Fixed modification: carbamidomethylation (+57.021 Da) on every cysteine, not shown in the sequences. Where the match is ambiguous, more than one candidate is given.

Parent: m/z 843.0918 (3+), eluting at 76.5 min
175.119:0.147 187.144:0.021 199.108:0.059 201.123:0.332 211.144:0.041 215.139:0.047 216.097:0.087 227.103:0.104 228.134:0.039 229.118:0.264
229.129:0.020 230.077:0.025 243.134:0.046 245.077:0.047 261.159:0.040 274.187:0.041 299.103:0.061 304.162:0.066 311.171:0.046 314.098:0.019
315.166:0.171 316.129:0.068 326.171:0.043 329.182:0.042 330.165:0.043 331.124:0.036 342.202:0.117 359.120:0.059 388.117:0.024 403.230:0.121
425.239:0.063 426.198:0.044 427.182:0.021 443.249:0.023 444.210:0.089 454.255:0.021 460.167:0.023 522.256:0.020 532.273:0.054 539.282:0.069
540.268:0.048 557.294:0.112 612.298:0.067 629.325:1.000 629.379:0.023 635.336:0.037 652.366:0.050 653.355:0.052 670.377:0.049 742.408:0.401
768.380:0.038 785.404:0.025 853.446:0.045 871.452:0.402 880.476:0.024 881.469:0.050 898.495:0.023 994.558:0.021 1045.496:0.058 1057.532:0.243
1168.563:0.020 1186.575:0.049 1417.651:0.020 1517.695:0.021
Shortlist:
#1 DILNTLDLLTNDEWELPEVER (prob. 0.95)
Mods: none | Formula: C111H175N27O40 | Intensity explained: 90% | Bonds covered: 15 of 20 | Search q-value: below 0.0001 | Protein: Calcineurin-like phosphoesterase (VSAL_p840_64, B6ET35) | Protein positions: 391-411 | Organism: Aliivibrio salmonicida | Observed mass: 2526.254 Da
Annotation:
mz,ion
175.12,y(1)
304.16,y(2)
403.23,y(3)
532.27,y(4)
629.33,y(5)
315.17,y(5)²⁺
742.41,y(6)
871.45,y(7)
1057.53,y(8)
1186.58,y(9)
229.12,b(2)
342.20,b(3)
557.29,b(5)
670.38,b(6)
785.40,b(7)
898.50,b(8)
612.30,y(5)-NH3
853.45,y(7)-H2O
1168.56,y(9)-H2O
539.28,b(5)-H2O
540.27,b(5)-NH3
652.37,b(6)-H2O
653.36,b(6)-NH3
768.38,b(7)-NH3
880.48,b(8)-H2O
881.47,b(8)-NH3
201.12,a(2)
187.14,internal-TL-CO
199.11,internal-PE-CO
211.14,internal-LP
215.14,internal-TL
216.10,internal-NT
227.10,internal-PE
228.13,internal-LN
230.08,internal-ND
243.13,internal-EL
245.08,internal-DE
311.17,internal-LNT-H2O
316.13,internal-EW
326.17,internal-PEV
329.18,internal-LNT
330.17,internal-TLD
331.12,internal-TND
359.12,internal-NDE
443.25,internal-TLDL
444.21,internal-NTLD
460.17,internal-TNDE

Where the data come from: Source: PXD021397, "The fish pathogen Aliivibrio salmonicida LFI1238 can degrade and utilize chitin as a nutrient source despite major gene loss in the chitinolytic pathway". The sample derives from Aliivibrio salmonicida LFI1238. Recorded for this sample: strain: LFI1238; medium: minimal medium with 1% beta-chitin as sole carbon source; time: mid-exponential phase. The enzyme used for digestion was trypsin. Instrument and fragmentation method: Q Exactive, HCD.